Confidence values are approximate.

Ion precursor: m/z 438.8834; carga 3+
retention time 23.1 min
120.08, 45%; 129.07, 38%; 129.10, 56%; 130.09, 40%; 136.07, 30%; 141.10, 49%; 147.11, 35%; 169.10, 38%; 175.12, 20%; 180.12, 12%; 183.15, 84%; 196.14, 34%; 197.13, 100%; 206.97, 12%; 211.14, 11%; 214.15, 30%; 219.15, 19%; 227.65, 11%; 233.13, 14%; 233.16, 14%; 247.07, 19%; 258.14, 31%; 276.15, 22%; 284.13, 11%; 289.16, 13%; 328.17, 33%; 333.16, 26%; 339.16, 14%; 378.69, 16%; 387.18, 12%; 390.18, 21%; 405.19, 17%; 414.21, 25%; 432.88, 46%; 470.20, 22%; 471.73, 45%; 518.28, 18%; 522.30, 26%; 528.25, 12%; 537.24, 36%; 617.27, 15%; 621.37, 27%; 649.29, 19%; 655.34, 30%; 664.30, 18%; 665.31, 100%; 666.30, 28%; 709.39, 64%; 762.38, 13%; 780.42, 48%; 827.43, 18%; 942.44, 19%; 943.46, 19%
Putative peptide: QIMDATHIEEK
ID confidence: 0.99
Formula: C55H91N15O20S | Calculated monoisotopic mass: 1313.6286 Da | Backbone bonds with an ion: 9 of 10 | Protein match: AP-3 complex subunit beta (apb-3, O45718) | Residues: 735-745
Peaks accounted for: 129.10: y1-H2O+ | 130.09: y1-NH3+ | 147.11: y1+ | 214.15: a2+ | 258.14: y2-H2O+ | 276.15: y2+ | 328.17: y5++ | 378.69: y6++ | 387.18: y3-H2O+ | 390.18: b7-H2O++ | 405.19: y3+ | 414.21: y7++ | 432.88: p-H2O+++ | 471.73: y8++ | 518.28: y4+ | 528.25: y9-H2O++ | 537.24: y9++ | 655.34: y5+ | 827.43: y7+ | 942.44: y8+

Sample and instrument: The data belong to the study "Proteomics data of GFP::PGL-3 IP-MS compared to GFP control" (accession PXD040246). Sampled organism(s): Caenorhabditis elegans. Enzyme: trypsin. Run on Orbitrap Exploris 480, fragmented with HCD.